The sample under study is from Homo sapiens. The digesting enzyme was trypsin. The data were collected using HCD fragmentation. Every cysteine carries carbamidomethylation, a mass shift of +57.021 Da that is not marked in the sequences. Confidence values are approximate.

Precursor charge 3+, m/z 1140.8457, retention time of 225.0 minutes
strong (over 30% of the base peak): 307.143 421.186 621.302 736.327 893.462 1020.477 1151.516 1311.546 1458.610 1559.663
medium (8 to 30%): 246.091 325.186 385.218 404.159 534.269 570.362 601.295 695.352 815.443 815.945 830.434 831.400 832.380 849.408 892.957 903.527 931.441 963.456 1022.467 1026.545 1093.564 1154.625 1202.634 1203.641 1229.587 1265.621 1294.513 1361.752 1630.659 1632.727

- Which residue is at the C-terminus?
  Lysine, i.e. K.

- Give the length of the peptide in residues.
  Peptide length = 29 residues.

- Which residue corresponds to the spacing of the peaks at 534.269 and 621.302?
  Delta = 87.033; match: serine (S) (residue mass 87.032).

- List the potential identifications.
  (carb)-VNKTDTKPVQMMNMEATFCMGNIDSINCK (prob. 0.99)

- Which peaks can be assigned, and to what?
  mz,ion
246.091,internal MN
307.143,y2
325.186,internal PVQ
385.218,b3
404.159,y3-17
421.186,y3
534.269,y4
601.295,b5
621.302,y5
736.327,y6
830.434,b7
831.400,b14^2
832.380,y7-17
849.408,y7
931.441,b16^2
963.456,y8
1020.477,y9
1151.516,y10
1154.625,b10
1294.513,y11-17
1311.546,y11
1458.610,y12
1559.663,y13